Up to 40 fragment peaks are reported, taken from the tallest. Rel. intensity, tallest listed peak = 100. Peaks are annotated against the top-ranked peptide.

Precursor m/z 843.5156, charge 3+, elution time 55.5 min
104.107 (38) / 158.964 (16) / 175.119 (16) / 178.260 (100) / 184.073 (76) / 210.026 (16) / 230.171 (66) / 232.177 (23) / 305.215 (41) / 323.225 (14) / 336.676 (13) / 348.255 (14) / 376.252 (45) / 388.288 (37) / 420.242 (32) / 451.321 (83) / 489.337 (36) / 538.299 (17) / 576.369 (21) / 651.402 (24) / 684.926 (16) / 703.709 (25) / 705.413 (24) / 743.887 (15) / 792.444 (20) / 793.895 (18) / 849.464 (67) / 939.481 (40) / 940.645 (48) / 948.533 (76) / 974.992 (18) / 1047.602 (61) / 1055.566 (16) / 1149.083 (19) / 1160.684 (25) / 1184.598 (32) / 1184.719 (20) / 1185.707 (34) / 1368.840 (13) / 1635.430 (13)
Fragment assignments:
- cleaved tag, 305.215
- a1, 348.255
- b1, 376.252
- y1, 451.321
- b2, 489.337
- b3, 576.369
- y7^2, 684.926
- b4, 705.413
- b5, 792.444
- b6, 849.464
- y3, 940.645
- b7, 948.533
- b8, 1047.602
- b9, 1160.684
- y7, 1368.840
Sequence: [TMTpro]-AISESGVVINTNVGK[TMTpro]K[TMTpro] (prob. 99%)
Elemental formula: C93[13C]21H197N23[15N]6O33
Calculated monoisotopic mass: 2527.5155 Da
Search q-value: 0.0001
Protein match: Carboxylesterase 1C (Ces1c, P23953)
Position in protein: 243-258
Residues whose order the peaks leave open: N10-V13, G14-K15

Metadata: Sample from Mus musculus. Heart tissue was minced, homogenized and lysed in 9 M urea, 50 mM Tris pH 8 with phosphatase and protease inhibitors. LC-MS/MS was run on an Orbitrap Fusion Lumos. Recorded for this sample: material: heart. Peptides were produced with trypsin as the protease. Acquisition: HCD on Orbitrap Fusion Lumos.